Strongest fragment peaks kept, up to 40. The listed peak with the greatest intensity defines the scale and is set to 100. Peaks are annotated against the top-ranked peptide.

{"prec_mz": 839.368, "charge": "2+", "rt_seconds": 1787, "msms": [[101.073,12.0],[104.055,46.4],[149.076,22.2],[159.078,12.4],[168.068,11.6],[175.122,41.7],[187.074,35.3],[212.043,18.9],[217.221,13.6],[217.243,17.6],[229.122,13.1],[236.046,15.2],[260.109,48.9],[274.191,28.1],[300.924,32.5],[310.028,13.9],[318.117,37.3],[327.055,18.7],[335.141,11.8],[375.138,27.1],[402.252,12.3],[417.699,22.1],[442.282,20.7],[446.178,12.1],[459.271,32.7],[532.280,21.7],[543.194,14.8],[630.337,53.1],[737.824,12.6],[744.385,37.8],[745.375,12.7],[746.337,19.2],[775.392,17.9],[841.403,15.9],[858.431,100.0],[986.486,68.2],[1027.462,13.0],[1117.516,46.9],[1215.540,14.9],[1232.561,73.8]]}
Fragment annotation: 175.12: y1 +R; 274.19: y2 +V; 402.25: y3 +Q; 459.27: y4 +G; 630.34: y6 +GN; 744.39: y7 +N; 858.43: y8 +N; 986.49: y9 +Q; 1232.56: y11 +DM; 746.34: y13^2 +MQ; 187.07: b2 +GE; 318.12: b3 +M; 446.18: b4 +Q; 841.40: y8-17; 1215.54: y11-17; 737.82: y13-17^2; 543.19: b5-18; 159.08: a2; 260.11: int MQ; 375.14: int MQD; 101.07: Imm-Q; 104.06: Imm-M
Best hit: GEMQDMQNNGNGQVR, probability 0.99
PTMs: none
Formula: C63H104N24O26S2
Share of listed intensity explained: 69%
Bonds covered: 11 of 14
Neutral mass: 1676.721 Da
Order taken from the database: G1-E2, D5-M6, G10-N11

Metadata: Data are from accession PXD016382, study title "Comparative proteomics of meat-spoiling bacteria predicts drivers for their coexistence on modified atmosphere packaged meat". Sample details: material: bacterial cells; medium: meat simulation medium; time: exponential growth phase. The proteins underwent trypsin digestion. Instrument = Q Exactive HF-X; fragmentation = HCD.